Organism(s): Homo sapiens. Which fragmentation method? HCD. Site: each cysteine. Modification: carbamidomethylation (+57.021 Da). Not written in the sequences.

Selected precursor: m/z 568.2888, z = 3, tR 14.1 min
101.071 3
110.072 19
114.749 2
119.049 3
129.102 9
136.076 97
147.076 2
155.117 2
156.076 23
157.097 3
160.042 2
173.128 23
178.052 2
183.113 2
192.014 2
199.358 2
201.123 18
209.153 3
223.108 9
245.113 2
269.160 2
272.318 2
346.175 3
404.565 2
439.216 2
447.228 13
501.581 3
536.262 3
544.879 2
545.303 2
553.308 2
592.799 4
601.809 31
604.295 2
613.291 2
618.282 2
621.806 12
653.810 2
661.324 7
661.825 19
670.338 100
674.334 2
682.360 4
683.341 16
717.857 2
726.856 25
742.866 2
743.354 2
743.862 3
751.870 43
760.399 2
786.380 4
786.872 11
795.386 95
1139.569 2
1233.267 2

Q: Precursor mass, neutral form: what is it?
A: Taking the proton mass 1.00728 off the m/z and then multiplying by 3 gives 1701.845 Da.

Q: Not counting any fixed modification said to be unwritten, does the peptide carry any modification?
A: Negative.

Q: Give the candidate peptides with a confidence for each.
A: ISYPSSRTEERQLH
How sure: 0.99
Other candidates: none

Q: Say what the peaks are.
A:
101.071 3 Imm-Q
110.072 19 Imm-H
114.749 2 unassigned
119.049 3 unassigned
129.102 9 unassigned
136.076 97 Imm-Y
147.076 2 unassigned
155.117 2 unassigned
156.076 23 y1
157.097 3 unassigned
160.042 2 unassigned
173.128 23 a2
178.052 2 unassigned
183.113 2 b2-H2O
192.014 2 unassigned
199.358 2 unassigned
201.123 18 b2
209.153 3 unassigned
223.108 9 unassigned
245.113 2 unassigned
269.160 2 y2
272.318 2 unassigned
346.175 3 b3-H2O
404.565 2 unassigned
439.216 2 unassigned
447.228 13 y11^3+
501.581 3 y12^3+
536.262 3 unassigned
544.879 2 unassigned
545.303 2 unassigned
553.308 2 unassigned
592.799 4 unassigned
601.809 31 unassigned
604.295 2 unassigned
613.291 2 y10-NH3^2+
618.282 2 unassigned
621.806 12 y10^2+
653.810 2 unassigned
661.324 7 y11-H2O^2+
661.825 19 y11-NH3^2+
670.338 100 y11^2+
674.334 2 unassigned
682.360 4 y5
683.341 16 unassigned
717.857 2 b12^2+
726.856 25 unassigned
742.866 2 y12-H2O^2+
743.354 2 y12-NH3^2+
743.862 3 y12-NH3^2+ isotope
751.870 43 y12^2+
760.399 2 unassigned
786.380 4 y13-H2O^2+
786.872 11 y13-NH3^2+
795.386 95 y13^2+
1139.569 2 unassigned
1233.267 2 unassigned